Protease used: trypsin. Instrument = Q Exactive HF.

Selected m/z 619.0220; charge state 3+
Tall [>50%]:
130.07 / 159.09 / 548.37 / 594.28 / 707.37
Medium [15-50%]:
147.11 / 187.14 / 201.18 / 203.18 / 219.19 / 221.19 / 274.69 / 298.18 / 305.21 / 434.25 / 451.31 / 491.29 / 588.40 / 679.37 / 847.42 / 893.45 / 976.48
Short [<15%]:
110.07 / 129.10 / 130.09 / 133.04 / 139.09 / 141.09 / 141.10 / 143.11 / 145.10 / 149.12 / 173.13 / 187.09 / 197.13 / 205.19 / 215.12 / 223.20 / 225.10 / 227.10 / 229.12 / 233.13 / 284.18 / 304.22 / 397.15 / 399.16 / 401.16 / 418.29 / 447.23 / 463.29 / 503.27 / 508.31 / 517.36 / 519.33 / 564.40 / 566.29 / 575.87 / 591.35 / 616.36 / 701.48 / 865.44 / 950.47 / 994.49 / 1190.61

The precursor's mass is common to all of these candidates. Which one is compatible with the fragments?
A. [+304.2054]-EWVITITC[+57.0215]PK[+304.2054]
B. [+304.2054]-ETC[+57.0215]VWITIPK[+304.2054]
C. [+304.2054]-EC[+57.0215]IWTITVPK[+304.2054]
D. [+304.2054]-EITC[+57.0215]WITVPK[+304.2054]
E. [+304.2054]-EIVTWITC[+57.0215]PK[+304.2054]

It's C: [+304.2054]-EC[+57.0215]IWTITVPK[+304.2054]. In terms of matched b and y ions, the counts are 4 for A, 4 for B, 8 for C, 5 for D and 4 for E.

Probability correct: 0.99
Peaks accounted for: imm C(cam) at 133.04; imm W at 159.09; internal VP at 197.13; y2^2+ at 274.69; internal TVP at 298.18; tag ion at 305.21; b1 at 434.25; y1 at 451.31; y2 at 548.37; a2 at 566.29; b2 at 594.28; a3 at 679.37; b3 at 707.37; a4 at 865.44; b4 at 893.45; b5-H2O at 976.48; b5 at 994.49; b7-H2O at 1190.61